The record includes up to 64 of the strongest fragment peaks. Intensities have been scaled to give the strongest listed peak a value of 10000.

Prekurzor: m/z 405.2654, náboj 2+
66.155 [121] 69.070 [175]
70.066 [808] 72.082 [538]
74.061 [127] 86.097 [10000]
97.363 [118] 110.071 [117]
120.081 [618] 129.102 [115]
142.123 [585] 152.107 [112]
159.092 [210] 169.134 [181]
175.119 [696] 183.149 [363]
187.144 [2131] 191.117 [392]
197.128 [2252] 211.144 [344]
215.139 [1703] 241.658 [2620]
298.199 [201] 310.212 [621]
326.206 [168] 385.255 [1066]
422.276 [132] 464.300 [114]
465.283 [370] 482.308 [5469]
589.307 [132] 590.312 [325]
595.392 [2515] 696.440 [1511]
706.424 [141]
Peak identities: 70.066 immonium P; 74.061 immonium T; 86.097 immonium L/I; 175.119 y1; 183.149 int LP-CO; 187.144 a2; 197.128 b2-H2O; 211.144 int LP; 215.139 b2; 241.658 y4^2+; 298.199 y5^2+; 310.212 b3-H2O; 385.255 y3; 464.300 y4-H2O; 465.283 y4-NH3; 482.308 y4; 595.392 y5; 696.440 y6
Proposed peptide: ITLPPLR
Estimated confidence: confident, 99%
Mods: none | Formula: C38H68N10O9 | Protein: Two component, sigma54 specific, transcriptional regulator, Fis family (Pden_2964, A1B6A4) | Taxon: Paracoccus denitrificans

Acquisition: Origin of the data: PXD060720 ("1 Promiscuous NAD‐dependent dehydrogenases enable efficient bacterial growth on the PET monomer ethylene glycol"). The sample was taken from Paracoccus denitrificans SD1. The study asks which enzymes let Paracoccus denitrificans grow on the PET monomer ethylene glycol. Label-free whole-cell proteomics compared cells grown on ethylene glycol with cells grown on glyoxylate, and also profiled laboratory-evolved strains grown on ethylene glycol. The sample: material: cells. The proteins had been digested by trypsin. Precursors were fragmented using HCD; instrument: Orbitrap Exploris 480.